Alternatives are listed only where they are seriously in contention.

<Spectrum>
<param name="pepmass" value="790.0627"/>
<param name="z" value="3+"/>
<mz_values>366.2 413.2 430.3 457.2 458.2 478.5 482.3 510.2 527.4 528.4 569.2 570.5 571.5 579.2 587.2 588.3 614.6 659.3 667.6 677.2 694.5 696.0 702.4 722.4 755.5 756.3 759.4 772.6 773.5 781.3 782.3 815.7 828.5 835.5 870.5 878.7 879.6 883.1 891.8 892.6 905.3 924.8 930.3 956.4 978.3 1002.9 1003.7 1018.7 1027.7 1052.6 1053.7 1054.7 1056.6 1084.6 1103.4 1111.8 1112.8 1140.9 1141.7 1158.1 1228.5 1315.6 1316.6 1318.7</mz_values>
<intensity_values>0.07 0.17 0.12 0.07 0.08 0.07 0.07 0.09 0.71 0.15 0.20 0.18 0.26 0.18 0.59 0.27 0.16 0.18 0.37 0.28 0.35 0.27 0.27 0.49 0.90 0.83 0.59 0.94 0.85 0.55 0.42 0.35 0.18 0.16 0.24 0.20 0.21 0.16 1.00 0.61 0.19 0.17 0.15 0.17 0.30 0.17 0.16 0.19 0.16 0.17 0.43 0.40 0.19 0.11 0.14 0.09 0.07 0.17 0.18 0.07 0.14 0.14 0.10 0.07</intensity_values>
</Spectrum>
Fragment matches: [(430.3, "y4+"), (828.5, "y8+"), (1053.7, "y10+ +PQ"), (527.4, "y10++"), (696.0, "y13++ +SYS"), (891.8, "y16++ +PFM[Oxidation]"), (458.2, "b4+"), (587.2, "b5+ +E"), (978.3, "b8+ +PFM[Oxidation]"), (1228.5, "b10+ +SY"), (1315.6, "b11+ +S"), (1111.8, "b20++"), (413.2, "y4-NH3+"), (569.2, "b5-H2O+"), (614.6, "b10++ or y6+"), (956.4, "y9+ or y17++"), (1140.9, "y11+ or y20++"), (588.3, "b5+ 13C"), (1316.6, "b11+ 13C")]
Possible sequences: {"SSPE[Carbamidomethyl]EPFM[Oxidation]SYSPQLTAIIGLK": "25%", "SSPEE[Carbamidomethyl]PFM[Oxidation]SYSPQLTAIIGLK": "10%"}

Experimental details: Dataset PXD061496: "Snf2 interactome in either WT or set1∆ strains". The sample was sourced from Saccharomyces cerevisiae. Sample conditions: material: Snf2-GFP affinity purification; extract: GFP nanobody pull-down, in-gel trypsin digest. Enzyme: trypsin. MS/MS acquired on Orbitrap Fusion. Expect fragment mass errors of up to 0.5 m/z.